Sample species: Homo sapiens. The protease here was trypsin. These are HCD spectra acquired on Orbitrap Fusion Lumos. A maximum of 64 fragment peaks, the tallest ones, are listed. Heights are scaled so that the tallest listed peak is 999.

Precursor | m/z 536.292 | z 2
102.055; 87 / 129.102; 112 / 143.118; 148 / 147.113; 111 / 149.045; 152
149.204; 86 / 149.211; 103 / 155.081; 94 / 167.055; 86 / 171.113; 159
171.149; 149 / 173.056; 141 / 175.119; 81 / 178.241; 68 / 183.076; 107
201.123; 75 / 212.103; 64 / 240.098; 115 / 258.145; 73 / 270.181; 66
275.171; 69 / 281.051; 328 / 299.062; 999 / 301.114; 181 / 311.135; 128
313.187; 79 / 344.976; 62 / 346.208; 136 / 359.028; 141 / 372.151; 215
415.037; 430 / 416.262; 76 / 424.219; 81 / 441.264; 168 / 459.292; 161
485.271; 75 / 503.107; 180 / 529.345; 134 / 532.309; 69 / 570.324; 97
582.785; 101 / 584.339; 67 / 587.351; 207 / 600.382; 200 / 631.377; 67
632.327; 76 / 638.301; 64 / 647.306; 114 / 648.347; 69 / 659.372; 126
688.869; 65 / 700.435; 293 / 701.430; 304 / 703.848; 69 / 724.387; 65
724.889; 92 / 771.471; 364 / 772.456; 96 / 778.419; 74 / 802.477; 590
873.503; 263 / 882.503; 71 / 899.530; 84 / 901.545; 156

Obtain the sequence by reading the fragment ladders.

The 2+ precursor ion, m/z 536.292, has neutral mass 1070.569 Da.

Series: y; read from: C-terminus; start: water plus a proton (19.018):
y1 147.113: +128.095 = K
y2 275.171: +128.058 = Q
y3 346.208: +71.037 = A
y4 459.292: +113.084 = L/I
y5 587.351: +128.059 = Q
y6 700.435: +113.084 = L/I
y7 771.471: +71.036 = A
y8 899.530: +128.059 = Q
What remains between the final y ion and the whole peptide (MH+)? 172.05 = a gap that may be D + G (this step gives no order)

In the b series, reading runs from the N-terminus and begins at a proton (1.007):
b? 173.056: +172.049 = a gap that may be D + G (this step gives no order)
b? 301.114: +128.058 = Q
b? 372.151: +71.037 = A

So far the sequence reads <172.049>QALQLAQK, with masses in place of the unread parts. Leu and Ile weigh the same, so both are written L.

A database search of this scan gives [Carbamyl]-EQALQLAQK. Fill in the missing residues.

172.049 Da is [Carbamyl]-E, whose residues add up to 172.048.
Total: 1070.572 Da calculated, 1070.569 Da from the precursor.

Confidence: 90%
Marked peaks: 771.471 [y7]; 700.435 [y6]; 372.151 [b3]; 587.351 [y5]; 301.114 [b2]; 459.292 [y4]; 173.056 [b1]; 346.208 [y3]; 129.102 [y1-H2O]; 147.113 [y1]; 570.324 [y5-NH3]; 102.055 [immonium E]; 899.530 [y8]; 313.187 [internal-QAL]; 258.145 [y2-NH3]; 882.503 [y8-NH3]; 275.171 [y2]